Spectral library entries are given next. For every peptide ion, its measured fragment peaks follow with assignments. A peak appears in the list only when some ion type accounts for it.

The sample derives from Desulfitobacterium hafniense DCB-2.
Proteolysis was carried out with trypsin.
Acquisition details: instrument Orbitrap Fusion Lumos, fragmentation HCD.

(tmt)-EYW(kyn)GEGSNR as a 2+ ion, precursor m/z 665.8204
136.077;0.093 "imm. Y"
158.093;0.220 "y1-17"
175.120;0.550 "y1"
230.172;1.000 "whole tag"
272.137;0.102 "y2-17"
331.220;0.195 "a1"
359.215;0.370 "b1"
416.191;0.080 "y4-17"
433.218;0.264 "y4"
522.280;0.196 "b2"
619.284;0.072 "y6"
657.309;0.080 "precursor-17(2+)"
712.354;0.110 "b3"
769.377;0.100 "b4"
792.331;0.219 "y7-17"
809.358;0.093 "y7"
870.423;0.137 "a5"
898.420;0.133 "b5"
955.440;0.099 "b6"
972.421;0.309 "y8"
Probability correct: 90%

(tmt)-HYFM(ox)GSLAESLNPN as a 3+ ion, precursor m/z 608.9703
110.072;0.060 "imm. H"
120.082;0.094 "imm. F"
133.062;0.088 "y1"
136.077;0.118 "imm. Y"
173.130;0.083 "int SL-28"
185.130;0.035 "int LA"
199.073;0.035 "int ES-18"
201.089;0.060 "int AE"
201.125;0.033 "int SL"
205.066;0.029 "int M(ox)G"
212.104;0.034 "y2-18"
213.089;0.195 "y2-17"
217.084;0.028 "int ES"
230.116;1.000 "y2"
230.172;0.145 "whole tag"
265.652;0.042 "b2(2+)"
270.111;0.059 "int AES-18"
288.122;0.033 "int AES"
325.190;0.059 "int LNP"
339.188;0.098 "b3(2+)"
339.237;0.046 "a1"
344.160;0.028 "y3"
367.233;0.228 "b1"
412.706;0.197 "b4(2+)"
441.217;0.122 "b5(2+)"
475.727;0.521 "b6-18(2+)"
484.733;0.145 "b6(2+)"
485.235;0.169 "b6(2+) iso1"
502.302;0.039 "a2"
530.297;0.175 "b2"
532.271;0.084 "b7-18(2+)"
532.771;0.096 "b7-18(2+) iso1"
541.275;0.046 "b7(2+)"
649.371;0.056 "a3"
677.366;0.185 "b3"
760.403;0.039 "b4-64"
817.425;0.029 "b5-64"
824.403;0.045 "b4"
904.458;0.082 "b6-64"
950.444;0.064 "b6-18"
968.456;0.116 "b6"
1017.544;0.034 "b7-64"
1081.541;0.060 "b7"
1088.579;0.035 "b8-64"
Probability correct: 99%